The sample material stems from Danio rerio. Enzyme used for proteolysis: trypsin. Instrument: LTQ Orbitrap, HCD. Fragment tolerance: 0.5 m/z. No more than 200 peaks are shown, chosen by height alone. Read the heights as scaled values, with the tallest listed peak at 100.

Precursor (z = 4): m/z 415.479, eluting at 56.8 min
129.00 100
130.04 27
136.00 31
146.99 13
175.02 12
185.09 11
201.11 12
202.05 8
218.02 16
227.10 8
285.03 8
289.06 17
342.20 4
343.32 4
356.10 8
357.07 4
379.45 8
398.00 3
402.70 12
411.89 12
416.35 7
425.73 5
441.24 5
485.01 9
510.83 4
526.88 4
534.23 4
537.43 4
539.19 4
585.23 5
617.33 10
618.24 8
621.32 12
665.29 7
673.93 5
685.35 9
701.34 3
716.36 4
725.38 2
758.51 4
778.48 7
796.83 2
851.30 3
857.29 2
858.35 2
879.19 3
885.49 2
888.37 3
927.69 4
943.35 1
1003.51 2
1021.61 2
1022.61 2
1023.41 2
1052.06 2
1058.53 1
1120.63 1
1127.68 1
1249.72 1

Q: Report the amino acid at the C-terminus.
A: K (lysine).

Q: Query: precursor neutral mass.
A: 1657.887 Da [(m/z − 1.00728) × 4].

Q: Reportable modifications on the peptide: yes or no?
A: No, none to report.

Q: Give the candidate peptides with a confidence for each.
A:
1. ALKPEVDKLNMMAAK - firm, 99%

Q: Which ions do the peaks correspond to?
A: 129.00 [y1-18] | 146.99 [y1] | 185.09 [b2] | 201.11 [y2-17] | 218.02 [y2] | 285.03 [a3] | 289.06 [y3] | 441.24 [b8^2] | 534.23 [y5-17] | 539.19 [b5] | 621.32 [b6-17] | 665.29 [y6] | 673.93 [y12^2] | 778.48 [y7] | 1021.61 [y9] | 1120.63 [y10]

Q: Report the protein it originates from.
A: Catenin alpha-1 (ctnna1, Q9PVF8), residues 179 to 193.

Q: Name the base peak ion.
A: The ion y1-18 gives the peak at m/z 129.00; it corresponds to the last residue (K), charge 1+ after loss of water.

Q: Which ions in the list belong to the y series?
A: y1, y2, y3, y6, y7, y9, y10 and y12.

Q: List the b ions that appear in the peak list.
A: b2, b5 and b8.